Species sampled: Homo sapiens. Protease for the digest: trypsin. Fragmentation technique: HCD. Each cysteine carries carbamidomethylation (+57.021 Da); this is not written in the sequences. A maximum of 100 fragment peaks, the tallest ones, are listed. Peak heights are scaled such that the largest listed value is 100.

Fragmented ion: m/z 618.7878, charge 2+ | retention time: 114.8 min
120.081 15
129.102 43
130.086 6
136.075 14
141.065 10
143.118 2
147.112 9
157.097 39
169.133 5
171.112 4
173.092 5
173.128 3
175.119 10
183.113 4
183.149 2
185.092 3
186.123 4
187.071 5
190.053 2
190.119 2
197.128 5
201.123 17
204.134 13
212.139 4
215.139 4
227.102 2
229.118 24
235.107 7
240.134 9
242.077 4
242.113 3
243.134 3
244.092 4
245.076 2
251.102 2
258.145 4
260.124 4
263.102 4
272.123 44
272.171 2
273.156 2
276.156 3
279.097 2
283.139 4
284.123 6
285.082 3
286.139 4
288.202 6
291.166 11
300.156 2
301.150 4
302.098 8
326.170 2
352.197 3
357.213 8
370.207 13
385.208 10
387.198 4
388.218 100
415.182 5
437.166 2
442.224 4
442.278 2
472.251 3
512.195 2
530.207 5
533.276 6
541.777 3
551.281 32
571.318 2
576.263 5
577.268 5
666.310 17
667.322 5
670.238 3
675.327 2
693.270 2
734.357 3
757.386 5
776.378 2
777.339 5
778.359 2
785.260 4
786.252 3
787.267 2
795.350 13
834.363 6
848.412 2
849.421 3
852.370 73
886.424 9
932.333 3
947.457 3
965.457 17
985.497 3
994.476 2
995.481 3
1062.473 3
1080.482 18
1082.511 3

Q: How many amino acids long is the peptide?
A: Length: 11 residues.

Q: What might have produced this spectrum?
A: [Carbamyl]-LDLGEDYPSGK
Confidence in the match: near certain, 99%

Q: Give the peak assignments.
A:
mz,ion
147.112,y1
204.134,y2
291.166,y3
388.218,y4
551.281,y5
666.310,y6
795.350,y7
852.370,y8
965.457,y9
1080.482,y10
157.097,b1
272.123,b2
385.208,b3
130.086,y1-NH3
186.123,y2-H2O
273.156,y3-H2O
370.207,y4-H2O
533.276,y5-H2O
777.339,y7-H2O
834.363,y8-H2O
1062.473,y10-H2O
129.102,a1
357.213,a3
143.118,int. LG-CO
171.112,int. LG
185.092,int. PS
187.071,int. GE
201.123,int. DL-CO
229.118,int. DL
242.113,int. PSG
245.076,int. ED
251.102,int. DY-CO
279.097,int. DY
286.139,int. DLG
300.156,int. LGE
302.098,int. GED
415.182,int. DLGE
136.075,Imm-Y

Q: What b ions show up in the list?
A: b1, b2 and b3.

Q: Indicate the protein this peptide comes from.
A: ATP-dependent RNA helicase DHX15 (DHX15, O43143), residues 7 to 17.